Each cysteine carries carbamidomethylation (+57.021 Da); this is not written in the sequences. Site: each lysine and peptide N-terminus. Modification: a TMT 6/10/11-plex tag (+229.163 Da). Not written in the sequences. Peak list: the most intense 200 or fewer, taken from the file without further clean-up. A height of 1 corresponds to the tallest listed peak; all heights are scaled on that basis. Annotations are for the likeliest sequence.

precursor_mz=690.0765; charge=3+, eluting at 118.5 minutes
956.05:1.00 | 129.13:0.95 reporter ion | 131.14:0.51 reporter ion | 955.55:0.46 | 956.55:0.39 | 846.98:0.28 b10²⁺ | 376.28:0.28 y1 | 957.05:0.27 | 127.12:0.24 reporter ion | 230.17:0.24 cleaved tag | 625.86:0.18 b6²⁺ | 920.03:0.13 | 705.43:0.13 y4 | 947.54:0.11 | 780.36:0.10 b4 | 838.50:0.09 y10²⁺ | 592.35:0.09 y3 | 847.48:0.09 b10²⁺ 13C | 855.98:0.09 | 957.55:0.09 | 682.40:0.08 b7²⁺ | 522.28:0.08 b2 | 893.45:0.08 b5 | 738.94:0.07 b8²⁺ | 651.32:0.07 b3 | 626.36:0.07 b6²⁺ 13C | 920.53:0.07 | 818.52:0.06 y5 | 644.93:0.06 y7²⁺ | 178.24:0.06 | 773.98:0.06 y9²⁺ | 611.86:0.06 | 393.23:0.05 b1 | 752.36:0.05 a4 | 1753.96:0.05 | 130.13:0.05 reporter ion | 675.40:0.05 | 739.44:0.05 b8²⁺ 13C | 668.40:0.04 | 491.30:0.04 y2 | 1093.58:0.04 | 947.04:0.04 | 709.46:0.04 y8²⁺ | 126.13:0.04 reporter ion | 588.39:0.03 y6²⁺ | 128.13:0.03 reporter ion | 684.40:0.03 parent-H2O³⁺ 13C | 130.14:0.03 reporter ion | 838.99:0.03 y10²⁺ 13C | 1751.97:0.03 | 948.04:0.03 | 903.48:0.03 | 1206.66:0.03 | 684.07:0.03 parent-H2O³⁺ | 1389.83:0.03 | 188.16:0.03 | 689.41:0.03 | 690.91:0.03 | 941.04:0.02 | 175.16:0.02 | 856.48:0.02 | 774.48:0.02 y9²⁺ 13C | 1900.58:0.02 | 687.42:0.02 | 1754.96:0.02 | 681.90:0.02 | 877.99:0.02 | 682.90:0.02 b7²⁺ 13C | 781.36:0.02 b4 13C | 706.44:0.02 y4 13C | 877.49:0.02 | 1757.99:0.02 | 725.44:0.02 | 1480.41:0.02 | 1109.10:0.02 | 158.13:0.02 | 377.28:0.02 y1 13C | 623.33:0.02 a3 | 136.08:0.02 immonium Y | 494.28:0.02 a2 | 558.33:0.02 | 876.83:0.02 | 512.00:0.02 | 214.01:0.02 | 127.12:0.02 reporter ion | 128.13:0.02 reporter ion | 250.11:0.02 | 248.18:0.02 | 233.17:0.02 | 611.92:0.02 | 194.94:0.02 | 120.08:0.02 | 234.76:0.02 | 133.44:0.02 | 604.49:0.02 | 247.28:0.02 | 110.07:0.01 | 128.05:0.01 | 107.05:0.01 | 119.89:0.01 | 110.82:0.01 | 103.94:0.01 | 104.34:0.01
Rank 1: YEEEIKILTDK
Confidence in the match: 99%
Formula: C86[13C]12H161N16[15N]3O28
Calculated monoisotopic mass: 2067.2072 Da
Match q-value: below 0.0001
Organism: Felis catus
Residues the ladder does not order: none

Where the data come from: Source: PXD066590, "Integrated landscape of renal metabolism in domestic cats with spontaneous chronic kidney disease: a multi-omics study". The material is from Felis catus. Experimental condition: material: kidney medulla. The protease here was trypsin. The instrument used was Orbitrap Fusion Lumos.